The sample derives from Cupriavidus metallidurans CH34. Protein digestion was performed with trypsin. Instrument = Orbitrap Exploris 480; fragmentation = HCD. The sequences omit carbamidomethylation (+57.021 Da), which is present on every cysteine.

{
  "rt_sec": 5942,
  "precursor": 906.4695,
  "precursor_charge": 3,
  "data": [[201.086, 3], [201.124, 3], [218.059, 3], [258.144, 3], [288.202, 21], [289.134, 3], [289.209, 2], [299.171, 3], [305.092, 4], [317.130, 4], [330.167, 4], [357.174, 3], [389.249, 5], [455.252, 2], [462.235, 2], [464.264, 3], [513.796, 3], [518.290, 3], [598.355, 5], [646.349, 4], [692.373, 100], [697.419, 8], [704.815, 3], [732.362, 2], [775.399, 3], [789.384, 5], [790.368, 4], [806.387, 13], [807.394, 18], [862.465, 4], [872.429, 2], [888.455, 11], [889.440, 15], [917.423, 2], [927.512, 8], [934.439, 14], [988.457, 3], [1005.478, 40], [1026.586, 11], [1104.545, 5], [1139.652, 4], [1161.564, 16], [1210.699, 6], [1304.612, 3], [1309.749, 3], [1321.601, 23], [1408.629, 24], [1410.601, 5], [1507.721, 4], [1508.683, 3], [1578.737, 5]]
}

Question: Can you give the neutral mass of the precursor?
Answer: The value is 2716.387 Da, the product of (m/z − 1.00728) and 3.

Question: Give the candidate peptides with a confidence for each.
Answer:
- LKEAGVVTEVIAVSCGVAQCQETLR (prob. 0.99)

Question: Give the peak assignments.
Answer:
m/z 201.09: internal EA
m/z 201.12: internal VT
m/z 218.06: internal CG
m/z 258.14: internal KE
m/z 288.20: y2
m/z 299.17: internal VAQ
m/z 305.09: internal SCG
m/z 317.13: internal CGV
m/z 330.17: internal VTE
m/z 357.17: internal EAGV
m/z 389.25: y3
m/z 455.25: b9-H2O++
m/z 464.26: b9++
m/z 513.80: b10++
m/z 518.29: y4
m/z 598.36: b6
m/z 646.35: y5
m/z 697.42: b7
m/z 704.82: y12++
m/z 806.39: y6
m/z 917.42: y7-NH3
m/z 927.51: b9
m/z 934.44: y7
m/z 988.46: y8-NH3
m/z 1005.48: y8
m/z 1026.59: b10
m/z 1104.55: y9
m/z 1139.65: b11
m/z 1161.56: y10
m/z 1210.70: b12
m/z 1309.75: b13
m/z 1321.60: y11
m/z 1408.63: y12
m/z 1507.72: y13
m/z 1578.74: y14

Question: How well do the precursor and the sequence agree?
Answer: Compared with the calculated m/z (906.4702), the error amounts to -0.8 ppm.